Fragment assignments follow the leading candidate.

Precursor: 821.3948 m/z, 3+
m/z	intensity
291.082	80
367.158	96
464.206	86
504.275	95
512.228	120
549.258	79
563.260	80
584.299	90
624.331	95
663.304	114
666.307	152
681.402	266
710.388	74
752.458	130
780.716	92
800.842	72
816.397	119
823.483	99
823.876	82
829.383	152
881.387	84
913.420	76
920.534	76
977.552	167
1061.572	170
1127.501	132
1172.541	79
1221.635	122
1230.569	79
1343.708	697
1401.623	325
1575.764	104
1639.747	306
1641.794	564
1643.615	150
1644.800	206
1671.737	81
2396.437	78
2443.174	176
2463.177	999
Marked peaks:
y(4): 504.275
y(9): 1061.572
y(13): 1575.764
b(11)^2: 563.260
b(13) +FE: 1401.623
Candidate: VSGQGLHEGHTFEPAEFIIDTR and a sodium ion in place of a proton (+21.982 Da), position not fixed by the fragments - 40%
Precursor neutral mass: 2461.163 Da

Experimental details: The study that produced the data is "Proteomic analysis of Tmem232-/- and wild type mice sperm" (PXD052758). The sample material stems from Mus musculus. Sperm lysed in 8 M urea with protease inhibitors, sonicated, BCA-quantified, trypsin-digested, TMT-labelled; UPLC coupled to timsTOF Pro; MaxQuant search against UniProt mouse. Recorded for this sample: material: sperm from caudal epididymis; time: 8 weeks old; multiplexed genotypes: Tmem232 knockout and wild type. The digestion used trypsin. Run on timsTOF Pro. Charge deconvolution was applied to those fragments whose charge was readable.